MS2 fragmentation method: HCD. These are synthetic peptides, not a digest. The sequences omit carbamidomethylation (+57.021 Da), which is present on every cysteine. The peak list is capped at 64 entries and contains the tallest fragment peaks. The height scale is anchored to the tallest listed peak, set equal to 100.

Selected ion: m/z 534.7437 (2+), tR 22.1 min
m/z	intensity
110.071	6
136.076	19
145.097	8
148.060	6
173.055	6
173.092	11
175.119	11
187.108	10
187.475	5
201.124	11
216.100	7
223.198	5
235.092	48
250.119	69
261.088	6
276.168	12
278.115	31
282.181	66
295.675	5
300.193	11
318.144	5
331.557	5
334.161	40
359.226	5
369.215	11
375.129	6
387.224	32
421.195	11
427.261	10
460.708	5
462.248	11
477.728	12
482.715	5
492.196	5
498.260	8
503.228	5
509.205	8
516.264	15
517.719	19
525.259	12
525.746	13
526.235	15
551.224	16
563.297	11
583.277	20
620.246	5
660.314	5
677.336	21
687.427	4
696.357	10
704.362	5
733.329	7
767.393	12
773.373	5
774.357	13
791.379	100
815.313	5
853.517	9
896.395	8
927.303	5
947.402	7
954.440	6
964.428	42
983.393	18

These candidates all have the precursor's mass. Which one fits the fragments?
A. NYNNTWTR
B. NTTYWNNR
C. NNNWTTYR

A fits best.

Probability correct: 90%
Ions assigned:
y1 +R 175.119
y2 +T 276.168
y3 +W 462.248
y4 +T 563.297
y5 +N 677.336
y6 +N 791.379
y7 +Y 954.440
y7²⁺ 477.728
b2 +NY 278.115
y5-NH3 660.314
y6-H2O 773.373
y6-NH3 774.357
b2-NH3 261.088
b3-NH3 375.129
a2 250.119
p-H2O²⁺ 525.746
p-NH3²⁺ 526.235
internal NTWT 503.228
immonium Y 136.076